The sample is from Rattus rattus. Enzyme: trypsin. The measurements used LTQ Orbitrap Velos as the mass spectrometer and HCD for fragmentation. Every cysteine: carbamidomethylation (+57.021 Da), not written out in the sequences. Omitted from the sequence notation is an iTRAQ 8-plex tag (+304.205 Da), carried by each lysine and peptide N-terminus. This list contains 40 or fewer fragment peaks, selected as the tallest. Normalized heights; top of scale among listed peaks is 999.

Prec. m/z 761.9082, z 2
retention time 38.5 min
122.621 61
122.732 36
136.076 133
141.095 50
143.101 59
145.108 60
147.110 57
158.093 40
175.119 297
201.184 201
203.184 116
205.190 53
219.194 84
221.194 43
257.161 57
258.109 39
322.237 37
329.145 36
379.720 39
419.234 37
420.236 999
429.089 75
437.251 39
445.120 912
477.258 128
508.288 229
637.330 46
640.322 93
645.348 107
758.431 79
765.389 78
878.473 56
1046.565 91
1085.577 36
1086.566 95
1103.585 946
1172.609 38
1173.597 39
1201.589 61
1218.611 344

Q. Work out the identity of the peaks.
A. Imm-Y (136.08) | y1-NH3 (158.09) | y1 (175.12) | y2-NH3 (257.16) | internal QE (258.11) | internal QEA (329.15) | y3-H2O (419.23) | b1 (420.24) | y3 (437.25) | b2 (477.26) | y4 (508.29) | y5 (637.33) | b4 (645.35) | b5 (758.43) | y6 (765.39) | y7 (878.47) | y9 (1046.57) | y10-H2O (1085.58) | b8 (1086.57) | y10 (1103.59)

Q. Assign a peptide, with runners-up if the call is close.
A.
1) N(+0.98)GPALQEAYVR 99%

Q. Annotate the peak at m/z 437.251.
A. The peak at m/z 437.251 is assigned to y3, which represents the last 3 residues (YVR), charge 1+.

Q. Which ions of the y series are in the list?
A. y1, y3, y4, y5, y6, y7, y9 and y10.